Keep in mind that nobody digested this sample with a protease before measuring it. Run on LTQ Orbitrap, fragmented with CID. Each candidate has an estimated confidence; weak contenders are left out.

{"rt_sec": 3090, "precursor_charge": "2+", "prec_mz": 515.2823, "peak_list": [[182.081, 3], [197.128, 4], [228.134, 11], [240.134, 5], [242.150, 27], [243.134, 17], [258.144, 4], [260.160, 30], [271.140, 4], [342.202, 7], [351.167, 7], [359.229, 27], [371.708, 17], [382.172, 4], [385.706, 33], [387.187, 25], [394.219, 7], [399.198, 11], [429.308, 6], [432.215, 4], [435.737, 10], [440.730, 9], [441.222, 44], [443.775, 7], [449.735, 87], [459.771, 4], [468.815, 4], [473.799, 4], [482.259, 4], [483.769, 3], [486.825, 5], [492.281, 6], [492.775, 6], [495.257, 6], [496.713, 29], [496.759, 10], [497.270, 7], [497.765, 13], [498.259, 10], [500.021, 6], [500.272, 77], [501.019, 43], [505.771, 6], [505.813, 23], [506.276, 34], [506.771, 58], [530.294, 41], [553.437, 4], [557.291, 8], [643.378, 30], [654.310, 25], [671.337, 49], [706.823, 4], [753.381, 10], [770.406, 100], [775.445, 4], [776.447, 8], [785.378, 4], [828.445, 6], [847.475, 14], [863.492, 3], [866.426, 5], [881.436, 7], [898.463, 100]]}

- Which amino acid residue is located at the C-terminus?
  L/I = leucine or isoleucine.

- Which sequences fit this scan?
  KEEIGNVQL
Chance of being right: 99%
Could also be: none

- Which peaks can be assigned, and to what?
  260.160 y_2; 359.229 y_3; 530.294 y_5; 643.378 y_6; 258.144 b_2; 387.187 b_3; 500.272 b_4; 557.291 b_5; 671.337 b_6; 770.406 b_7; 385.706 b_7^2+; 898.463 b_8; 449.735 b_8^2+; 242.150 y_2-H2O; 243.134 y_2-NH3; 342.202 y_3-NH3; 240.134 b_2-H2O; 482.259 b_4-H2O; 654.310 b_6-NH3; 753.381 b_7-NH3; 881.436 b_8-NH3; 440.730 b_8-H2O^2+; 441.222 b_8-NH3^2+; 506.276 precursor-H2O^2+; 506.771 precursor-NH3^2+; 228.134 VQ internal; 271.140 GNV internal; 399.198 GNVQ internal

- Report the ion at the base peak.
  You are looking at b_7 at m/z 770.406, which corresponds to the first 7 residues (KEEIGNV), charge 1+.

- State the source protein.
  Kinectin (KTN1, Q86UP2), residues 842 to 850.

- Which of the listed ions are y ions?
  y2, y3, y5 and y6.

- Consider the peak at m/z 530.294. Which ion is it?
  Identity of m/z 530.294: y_5 - the last 5 residues (GNVQL), charge 1+.